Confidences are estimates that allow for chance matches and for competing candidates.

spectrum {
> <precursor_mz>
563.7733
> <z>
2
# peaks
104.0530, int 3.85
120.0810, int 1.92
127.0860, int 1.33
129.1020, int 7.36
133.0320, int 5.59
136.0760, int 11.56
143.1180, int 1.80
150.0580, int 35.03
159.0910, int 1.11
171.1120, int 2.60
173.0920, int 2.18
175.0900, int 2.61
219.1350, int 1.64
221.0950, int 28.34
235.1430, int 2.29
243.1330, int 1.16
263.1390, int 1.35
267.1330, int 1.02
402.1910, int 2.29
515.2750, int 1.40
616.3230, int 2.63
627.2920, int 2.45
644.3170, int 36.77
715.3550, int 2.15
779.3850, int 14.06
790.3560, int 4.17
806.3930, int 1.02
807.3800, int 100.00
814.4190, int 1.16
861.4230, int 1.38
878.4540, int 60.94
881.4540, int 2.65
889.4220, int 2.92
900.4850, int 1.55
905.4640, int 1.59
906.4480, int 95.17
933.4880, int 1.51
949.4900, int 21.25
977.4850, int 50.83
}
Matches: {"NMRIEYVAM": "99%"}
Molecular formula: C48H79N13O14S2
Precursor mass error: +0.9 ppm
Share of listed intensity explained: 93%
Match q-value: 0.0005
Observed mass: 1125.532 Da
Order not fixed by the main ion series: N1-M2
Fragment ions: 104.0530 = M immonium | 136.0760 = Y immonium | 143.1180 = int(VA-CO) | 150.0580 = y(1) | 171.1120 = int(VA) | 221.0950 = y(2) | 235.1430 = int(YV-CO) | 243.1330 = int(IE) | 263.1390 = int(YV) | 402.1910 = b(3) | 515.2750 = b(4) | 616.3230 = a(5) | 627.2920 = b(5)-NH3 | 644.3170 = b(5) | 779.3850 = a(6) | 790.3560 = b(6)-NH3 | 807.3800 = b(6) | 878.4540 = a(7) | 881.4540 = y(7) | 889.4220 = b(7)-NH3 | 906.4480 = b(7) | 949.4900 = a(8) | 977.4850 = b(8)

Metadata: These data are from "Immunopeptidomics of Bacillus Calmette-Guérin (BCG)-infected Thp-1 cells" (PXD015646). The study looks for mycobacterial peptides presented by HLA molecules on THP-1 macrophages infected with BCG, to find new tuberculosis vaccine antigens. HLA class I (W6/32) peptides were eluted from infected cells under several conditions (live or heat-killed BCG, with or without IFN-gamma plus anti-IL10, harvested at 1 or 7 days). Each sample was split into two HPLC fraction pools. Experimental condition: organism: Homo sapiens infected with Mycobacterium bovis BCG; strain: THP-1; material: macrophage-like cells (PMA-differentiated); treatment: infection with BCG-GFP; extract: HLA class I-bound peptides (W6/32 immunoprecipitation); fraction: pooled even HPLC fractions. These peptides were analyzed without prior protease digestion. Data acquired on Orbitrap Fusion Lumos.